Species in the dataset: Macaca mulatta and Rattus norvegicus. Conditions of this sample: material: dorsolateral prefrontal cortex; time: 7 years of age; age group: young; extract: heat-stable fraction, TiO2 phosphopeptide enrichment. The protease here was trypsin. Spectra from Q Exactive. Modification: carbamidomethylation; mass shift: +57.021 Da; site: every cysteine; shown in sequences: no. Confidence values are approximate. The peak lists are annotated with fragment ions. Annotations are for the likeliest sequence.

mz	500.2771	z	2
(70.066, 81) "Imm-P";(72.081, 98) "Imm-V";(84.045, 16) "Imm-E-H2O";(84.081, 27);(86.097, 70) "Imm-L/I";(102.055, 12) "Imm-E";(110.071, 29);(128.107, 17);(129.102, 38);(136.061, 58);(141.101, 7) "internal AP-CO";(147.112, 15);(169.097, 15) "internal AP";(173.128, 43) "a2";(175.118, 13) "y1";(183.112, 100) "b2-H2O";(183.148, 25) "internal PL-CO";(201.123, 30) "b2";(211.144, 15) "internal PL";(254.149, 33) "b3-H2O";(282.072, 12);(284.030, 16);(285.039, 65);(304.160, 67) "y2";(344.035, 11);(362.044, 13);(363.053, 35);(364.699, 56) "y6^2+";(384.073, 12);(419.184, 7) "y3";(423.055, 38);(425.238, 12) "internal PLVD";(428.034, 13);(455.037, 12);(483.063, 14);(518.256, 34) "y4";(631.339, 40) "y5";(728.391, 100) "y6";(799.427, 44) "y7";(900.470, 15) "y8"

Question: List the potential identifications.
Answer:
* VTAPLVDER - 0.99

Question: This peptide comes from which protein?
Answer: Microtubule-associated protein tau (MAPT, P57786, Macaca mulatta), residues 75 to 83 (shared; other genes: 1).

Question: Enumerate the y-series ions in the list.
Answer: y1, y2, y3, y4, y5, y6, y7 and y8.

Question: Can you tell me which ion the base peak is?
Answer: m/z 728.391 = y6; the last 6 residues (PLVDER), charge 1+.